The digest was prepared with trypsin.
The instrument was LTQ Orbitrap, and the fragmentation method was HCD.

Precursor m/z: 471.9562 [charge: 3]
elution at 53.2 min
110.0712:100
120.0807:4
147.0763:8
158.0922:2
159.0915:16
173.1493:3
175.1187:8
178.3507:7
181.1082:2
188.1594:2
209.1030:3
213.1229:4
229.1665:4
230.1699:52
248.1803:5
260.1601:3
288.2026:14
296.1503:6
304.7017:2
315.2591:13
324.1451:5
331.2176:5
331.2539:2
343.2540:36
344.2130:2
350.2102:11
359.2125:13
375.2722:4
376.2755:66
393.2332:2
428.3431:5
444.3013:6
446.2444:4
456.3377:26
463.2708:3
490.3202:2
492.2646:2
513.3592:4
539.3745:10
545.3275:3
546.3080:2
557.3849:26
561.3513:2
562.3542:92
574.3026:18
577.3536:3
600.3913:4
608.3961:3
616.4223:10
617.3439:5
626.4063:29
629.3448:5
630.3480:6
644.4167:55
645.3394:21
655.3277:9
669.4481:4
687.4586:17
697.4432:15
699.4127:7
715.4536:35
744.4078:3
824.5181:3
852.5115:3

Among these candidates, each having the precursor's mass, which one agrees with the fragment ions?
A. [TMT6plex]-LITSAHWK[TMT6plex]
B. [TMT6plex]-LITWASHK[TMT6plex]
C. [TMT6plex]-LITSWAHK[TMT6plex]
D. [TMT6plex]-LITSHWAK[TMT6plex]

A, that is, [TMT6plex]-LITSAHWK[TMT6plex]. Matched b and y ions: 10 for A, 4 for B, 5 for C and 5 for D.

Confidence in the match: 99%
Peak annotations: imm(H) at 110.0712, y2 at 562.3542, y1 at 376.2755, b4 at 644.4167, tag ion at 230.1699, b1 at 343.2540, b5 at 715.4536, b4-H2O at 626.4063, b3 at 557.3849, b2 at 456.3377, a5 at 687.4586, imm(W) at 159.0915, b5-H2O at 697.4432, a1 at 315.2591, y3++ at 350.2102, a4 at 616.4223, b3-H2O at 539.3745, y3 at 699.4127, internal HW-CO at 296.1503, internal HW at 324.1451, a2 at 428.3431, y2-NH3 at 545.3275, internal AH at 209.1030, a6 at 824.5181, b6 at 852.5115, internal AH-CO at 181.1082